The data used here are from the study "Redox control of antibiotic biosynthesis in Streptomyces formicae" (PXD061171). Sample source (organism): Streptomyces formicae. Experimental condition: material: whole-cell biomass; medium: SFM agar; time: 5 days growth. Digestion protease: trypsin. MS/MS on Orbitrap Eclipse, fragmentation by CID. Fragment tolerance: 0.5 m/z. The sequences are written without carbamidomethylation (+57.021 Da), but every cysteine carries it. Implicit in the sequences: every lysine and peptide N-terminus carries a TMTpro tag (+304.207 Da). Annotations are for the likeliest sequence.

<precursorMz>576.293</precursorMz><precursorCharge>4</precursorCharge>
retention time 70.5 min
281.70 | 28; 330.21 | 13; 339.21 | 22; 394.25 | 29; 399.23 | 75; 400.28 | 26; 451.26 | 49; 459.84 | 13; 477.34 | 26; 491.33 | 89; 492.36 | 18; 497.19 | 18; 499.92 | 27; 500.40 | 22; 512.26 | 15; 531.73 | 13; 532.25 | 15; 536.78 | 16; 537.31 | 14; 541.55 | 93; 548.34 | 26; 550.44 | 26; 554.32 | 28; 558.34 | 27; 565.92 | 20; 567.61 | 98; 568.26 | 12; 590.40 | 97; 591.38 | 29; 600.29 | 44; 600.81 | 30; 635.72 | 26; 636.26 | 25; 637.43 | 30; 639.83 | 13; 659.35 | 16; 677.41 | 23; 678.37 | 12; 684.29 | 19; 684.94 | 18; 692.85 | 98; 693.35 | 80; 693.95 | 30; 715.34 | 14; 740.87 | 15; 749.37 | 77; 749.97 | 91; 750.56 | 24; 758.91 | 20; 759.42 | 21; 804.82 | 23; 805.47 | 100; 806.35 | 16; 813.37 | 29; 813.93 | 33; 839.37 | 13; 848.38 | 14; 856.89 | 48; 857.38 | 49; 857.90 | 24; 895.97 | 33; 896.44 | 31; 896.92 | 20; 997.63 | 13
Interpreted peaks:
* 399.23 = y3
* 512.26 = y4
* 531.73 = y8²⁺
* 600.29 = y9²⁺
* 635.72 = y10²⁺
* 692.85 = y11²⁺
* 749.37 = y12²⁺
* 813.37 = y13²⁺
* 857.38 = y14²⁺
* 491.33 = b1
* 590.40 = b2
* 677.41 = b3
* 805.47 = b4
* 758.91 = b10²⁺
* 895.97 = b12²⁺
* 659.35 = b3-H2O
* 400.28 = y3 M+1
* 492.36 = b1 M+1
* 591.38 = b2 M+1
* 678.37 = b3 M+1
* 806.35 = b4 M+1
Peptide candidates:
* WVSQINAHFECNIHSR, near certain
Modifications: only the fixed ones
Elemental formula: C95[13C]7H153N29[15N]2O28S
Monoisotopic mass: 2301.1398 Da
Precursor neutral mass: 2301.143 Da